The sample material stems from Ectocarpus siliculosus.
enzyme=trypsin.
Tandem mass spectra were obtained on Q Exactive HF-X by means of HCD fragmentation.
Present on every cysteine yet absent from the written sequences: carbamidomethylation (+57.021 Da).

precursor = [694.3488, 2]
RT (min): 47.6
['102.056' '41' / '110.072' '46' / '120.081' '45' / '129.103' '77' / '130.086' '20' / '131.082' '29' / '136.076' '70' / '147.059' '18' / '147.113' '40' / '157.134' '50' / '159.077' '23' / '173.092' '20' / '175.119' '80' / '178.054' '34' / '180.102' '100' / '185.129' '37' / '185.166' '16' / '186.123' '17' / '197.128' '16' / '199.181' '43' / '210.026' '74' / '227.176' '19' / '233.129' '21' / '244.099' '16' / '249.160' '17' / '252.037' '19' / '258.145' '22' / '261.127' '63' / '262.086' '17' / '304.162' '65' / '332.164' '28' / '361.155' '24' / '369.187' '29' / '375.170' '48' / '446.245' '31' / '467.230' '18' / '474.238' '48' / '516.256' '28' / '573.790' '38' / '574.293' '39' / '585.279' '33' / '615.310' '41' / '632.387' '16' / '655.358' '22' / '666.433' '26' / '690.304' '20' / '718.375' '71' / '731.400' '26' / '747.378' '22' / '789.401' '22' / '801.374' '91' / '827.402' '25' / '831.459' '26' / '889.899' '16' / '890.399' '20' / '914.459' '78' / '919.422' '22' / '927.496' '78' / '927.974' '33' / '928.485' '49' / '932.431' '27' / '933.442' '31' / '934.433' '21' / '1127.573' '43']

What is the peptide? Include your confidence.
IM[+15.9949]NVIGEPVDER
ID confidence: 0.99

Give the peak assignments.
E immonium at 102.056, y1 at 175.119, b2-64 at 197.128, a2 at 233.129, b2 at 261.127, y2 at 304.162, internal M[+15.9949]NV at 361.155, b3 at 375.170, a4 at 446.245, b4 at 474.238, y5 at 615.310, y7 at 801.374, y8 at 914.459, y10 at 1127.573